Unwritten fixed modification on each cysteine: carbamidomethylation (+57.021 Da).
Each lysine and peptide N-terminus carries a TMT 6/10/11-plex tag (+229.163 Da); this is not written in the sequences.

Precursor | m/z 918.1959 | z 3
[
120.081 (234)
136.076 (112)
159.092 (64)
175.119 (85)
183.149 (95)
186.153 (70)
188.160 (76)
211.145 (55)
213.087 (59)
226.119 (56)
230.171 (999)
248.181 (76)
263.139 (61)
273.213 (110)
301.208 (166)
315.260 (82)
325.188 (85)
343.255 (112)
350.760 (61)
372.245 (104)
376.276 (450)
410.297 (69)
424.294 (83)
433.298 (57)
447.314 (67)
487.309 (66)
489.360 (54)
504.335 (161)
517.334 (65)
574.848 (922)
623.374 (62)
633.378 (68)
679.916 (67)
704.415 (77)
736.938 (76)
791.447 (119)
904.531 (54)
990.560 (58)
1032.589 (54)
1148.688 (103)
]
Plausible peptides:
1. IKFWDPLNFTGALSAEQK - 0.99
Chemical formula: C121[13C]12H205N26[15N]3O33
Calculated mass: 2751.5568 Da
Mass error: +3.3 ppm
Explained intensity: 78%
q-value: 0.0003
Source protein: Light harvesting protein (Lhcf59, R1BTM8)
Position in protein: 169-186
Precursor neutral mass: 2751.566 Da
Order taken from the database: F9-T10, G11-A12
Fragment assignments: 120.081 (immonium F), 159.092 (immonium W), 183.149 (internal PL-CO), 211.145 (internal PL), 213.087 (internal DP), 230.171 (cleaved tag), 315.260 (a1), 325.188 (internal PLN), 343.255 (b1), 350.760 (b2++), 376.276 (y1), 424.294 (b3++), 487.309 (y2-NH3), 504.335 (y2), 517.334 (b4++), 574.848 (b5++), 623.374 (b6++), 633.378 (y3), 679.916 (b7++), 704.415 (y4), 736.938 (b8++), 791.447 (y5), 904.531 (y6), 1032.589 (y8), 1148.688 (b5)

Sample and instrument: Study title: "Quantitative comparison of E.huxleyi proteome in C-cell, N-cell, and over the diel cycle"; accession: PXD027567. The sample material stems from Emiliania huxleyi. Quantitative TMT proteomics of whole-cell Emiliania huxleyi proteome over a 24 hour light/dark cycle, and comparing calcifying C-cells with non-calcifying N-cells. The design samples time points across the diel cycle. Enzyme: trypsin. MS instrument: Q Exactive HF | fragmentation: HCD.